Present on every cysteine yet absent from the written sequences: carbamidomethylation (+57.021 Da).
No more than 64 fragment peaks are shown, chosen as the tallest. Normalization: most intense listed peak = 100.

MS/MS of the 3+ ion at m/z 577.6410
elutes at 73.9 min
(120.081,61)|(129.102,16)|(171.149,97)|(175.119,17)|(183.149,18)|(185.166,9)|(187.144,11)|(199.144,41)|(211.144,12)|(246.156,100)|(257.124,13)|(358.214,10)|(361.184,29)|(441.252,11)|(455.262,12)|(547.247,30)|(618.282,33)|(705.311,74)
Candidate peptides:
#1 VVAGQPLFTLSAADDAR	99%
Modifications: none
Elemental formula: C76H123N21O25
Share of listed intensity explained: 92%
Bond coverage: 8 of 16
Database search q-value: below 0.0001
Residues the ladder does not order: A3-Q5, P6-L10, A13-D14
Fragment annotation:
175.119  y1 +R
246.156  y2 +A
361.184  y3 +D
547.247  y5 +AD
618.282  y6 +A
705.311  y7 +S
199.144  b2 +VV
455.262  b5 +AGQ
171.149  a2
183.149  int. PL-CO
211.144  int. PL
257.124  int. AGQ
358.214  int. PLF
120.081  imm F

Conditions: The analysed material came from Microbacterium sp. Experimental condition: strain: HG3. enzyme=trypsin. Acquisition was done on Q Exactive HF.